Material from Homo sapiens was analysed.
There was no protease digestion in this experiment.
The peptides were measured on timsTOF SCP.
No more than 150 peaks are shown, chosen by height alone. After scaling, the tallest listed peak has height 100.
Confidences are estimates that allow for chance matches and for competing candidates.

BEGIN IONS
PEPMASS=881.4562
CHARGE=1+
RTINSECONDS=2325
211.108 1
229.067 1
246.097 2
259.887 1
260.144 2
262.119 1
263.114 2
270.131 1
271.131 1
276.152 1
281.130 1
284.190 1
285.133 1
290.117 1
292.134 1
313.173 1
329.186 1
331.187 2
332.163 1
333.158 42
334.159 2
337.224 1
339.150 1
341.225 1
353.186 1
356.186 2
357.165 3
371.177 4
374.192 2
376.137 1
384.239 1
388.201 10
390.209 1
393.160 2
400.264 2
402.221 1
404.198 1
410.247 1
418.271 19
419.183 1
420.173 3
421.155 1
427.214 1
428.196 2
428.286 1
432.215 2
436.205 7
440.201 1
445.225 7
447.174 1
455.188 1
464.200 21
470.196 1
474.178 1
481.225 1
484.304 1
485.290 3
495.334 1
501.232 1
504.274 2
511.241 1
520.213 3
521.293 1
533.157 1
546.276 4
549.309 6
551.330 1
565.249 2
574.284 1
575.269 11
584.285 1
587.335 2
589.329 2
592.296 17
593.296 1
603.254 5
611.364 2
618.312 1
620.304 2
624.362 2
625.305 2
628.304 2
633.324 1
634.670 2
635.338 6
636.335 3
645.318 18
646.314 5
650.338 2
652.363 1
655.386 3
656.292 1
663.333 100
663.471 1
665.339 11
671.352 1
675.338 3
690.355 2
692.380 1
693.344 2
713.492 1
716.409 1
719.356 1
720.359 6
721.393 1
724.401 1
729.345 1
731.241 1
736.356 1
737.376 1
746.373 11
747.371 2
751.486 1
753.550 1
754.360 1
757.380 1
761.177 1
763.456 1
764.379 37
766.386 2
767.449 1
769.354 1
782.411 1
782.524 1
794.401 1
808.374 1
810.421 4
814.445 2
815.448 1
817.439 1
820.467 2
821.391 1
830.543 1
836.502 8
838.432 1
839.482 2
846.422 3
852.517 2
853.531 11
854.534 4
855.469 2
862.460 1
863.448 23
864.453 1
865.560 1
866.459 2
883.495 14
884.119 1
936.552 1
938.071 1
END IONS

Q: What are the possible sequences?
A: AFNMKATV
Match probability: 0.99

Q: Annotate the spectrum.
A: int NM = 246.097, int MK = 260.144, int FN = 262.119, int MKA = 331.187, b3 = 333.158, b3+i = 334.159, int NMK = 374.192, int FNM = 393.160, y4-H2O = 400.264, y4 = 418.271, a4 = 436.205, int NMKA = 445.225, b4-NH3 = 447.174, b4 = 464.200, y5 = 549.309, b5-H2O = 574.284, b5-NH3 = 575.269, b5 = 592.296, b5+i = 593.296, a6 = 635.338, a6+i = 636.335, b6-H2O = 645.318, b6-H2O+i = 646.314, b6 = 663.333, b7-H2O = 746.373, b7-H2O+i = 747.371, b7 = 764.379, y7 = 810.421, prec-H2O = 863.448, prec-H2O+i = 864.453

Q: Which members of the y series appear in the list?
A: y4, y5 and y7.

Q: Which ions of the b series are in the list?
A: b3, b4, b5, b6 and b7.

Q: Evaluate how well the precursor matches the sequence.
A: Calculated m/z 881.4550 implies an error of +1.4 ppm.